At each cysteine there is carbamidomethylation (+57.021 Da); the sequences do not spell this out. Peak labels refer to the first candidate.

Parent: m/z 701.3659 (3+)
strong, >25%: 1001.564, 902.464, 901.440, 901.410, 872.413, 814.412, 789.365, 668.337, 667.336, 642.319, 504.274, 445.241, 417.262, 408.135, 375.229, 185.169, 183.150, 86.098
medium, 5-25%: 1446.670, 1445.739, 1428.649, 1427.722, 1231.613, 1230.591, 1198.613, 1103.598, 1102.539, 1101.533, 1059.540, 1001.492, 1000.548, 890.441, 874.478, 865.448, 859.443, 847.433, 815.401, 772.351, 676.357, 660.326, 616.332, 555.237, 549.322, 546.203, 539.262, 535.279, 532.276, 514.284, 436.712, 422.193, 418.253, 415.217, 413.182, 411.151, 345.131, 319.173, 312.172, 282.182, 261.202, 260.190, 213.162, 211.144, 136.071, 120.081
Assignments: y3 375.229; y4 504.274; y5 667.336; y6 814.412; y7 901.440; y9 1101.533; y10 1230.591; b2 213.162; y12-NH3 1428.649; a2 185.169; int PLA 282.182; Imm-L/I 86.098; Imm-F 120.081
Rank 1: VLPLAYSQETVSFYEDLK
Confidence in the match: 90%
Molecular formula: C98H148N20O31 | Intensity explained: 29%

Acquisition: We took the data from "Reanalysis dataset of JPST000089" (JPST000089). The material is from Homo sapiens. Conditions of this sample: strain: TIG-120; material: dermal fibroblast cells. Proteins were digested with trypsin. Data acquired on TripleTOF 5600.